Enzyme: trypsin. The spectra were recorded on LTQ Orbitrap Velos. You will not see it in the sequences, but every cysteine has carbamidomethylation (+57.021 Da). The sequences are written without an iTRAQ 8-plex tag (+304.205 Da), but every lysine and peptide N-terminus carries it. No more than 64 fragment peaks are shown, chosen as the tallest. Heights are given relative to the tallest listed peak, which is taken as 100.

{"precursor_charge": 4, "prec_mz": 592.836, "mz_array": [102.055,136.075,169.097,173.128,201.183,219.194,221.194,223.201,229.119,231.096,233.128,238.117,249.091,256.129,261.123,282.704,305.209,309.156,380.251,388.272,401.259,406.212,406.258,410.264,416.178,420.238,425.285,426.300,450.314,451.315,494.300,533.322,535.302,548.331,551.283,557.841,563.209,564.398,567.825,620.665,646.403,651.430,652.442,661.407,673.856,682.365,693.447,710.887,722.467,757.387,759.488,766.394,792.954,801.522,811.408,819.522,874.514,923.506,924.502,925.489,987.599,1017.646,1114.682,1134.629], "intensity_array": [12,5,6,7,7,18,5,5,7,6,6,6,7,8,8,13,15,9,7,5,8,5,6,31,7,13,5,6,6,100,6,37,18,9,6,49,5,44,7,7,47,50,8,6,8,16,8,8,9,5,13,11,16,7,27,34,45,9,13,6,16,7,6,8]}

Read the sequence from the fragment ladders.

With a charge of 4+, the precursor at m/z 592.836 amounts to 2367.315 Da as a neutral molecule.

The y series is read from the C-terminus and starts from water plus a proton (19.018):
y1 451.315: +432.297 = K(+304.21)
y2 564.398: +113.083 = L/I
y3 651.430: +87.032 = S
y4 722.467: +71.037 = A
y5 819.522: +97.055 = P
Gap between the last y ion and the whole peptide (MH+): 1548.80 = a gap (residues unknown)

With a proton (1.007) as the starting point, the b ladder from the N-terminus reads:
b1 420.238: +419.231 = D with the terminal +304.21
b2 533.322: +113.084 = L/I
b3 646.403: +113.081 = L/I
b4 759.488: +113.085 = L/I
b5 874.514: +115.026 = D
b6 987.599: +113.085 = L/I
b7 1134.629: +147.030 = M(+15.99)

Across the two ladders, b 1134.629 to the complement of y 819.522: 415.18 = a gap (residues unknown)

Partial sequence: DLLLDLM(+15.99)[gap 415.18]PASLK. L = Leu or Ile.

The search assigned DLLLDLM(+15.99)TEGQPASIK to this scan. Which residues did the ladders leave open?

415.18: TEGQ, 415.170 by calculation
Its calculated mass is 2367.318 Da, and the precursor gives 2367.315.

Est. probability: 99%
Peaks accounted for: {"imm. E": 102.055, "internal PA": 169.097, "internal LD": 229.119, "internal TE": 231.096, "internal PAS-H2O": 238.117, "internal M(+15.99)T": 249.091, "internal PAS": 256.129, "internal LM(+15.99)": 261.123, "y(2)^2": 282.704, "cleaved tag": 305.209, "y(5)-H2O^2": 401.259, "y(5)^2": 410.264, "internal TEGQ": 416.178, "b(1)": 420.238, "y(1)": 451.315, "b(2)": 533.322, "y(2)": 564.398, "b(3)": 646.403, "y(3)": 651.430, "y(10)-H2O^2": 682.365, "y(4)": 722.467, "b(4)": 759.488, "y(5)": 819.522, "b(5)": 874.514, "b(6)": 987.599, "b(7)": 1134.629}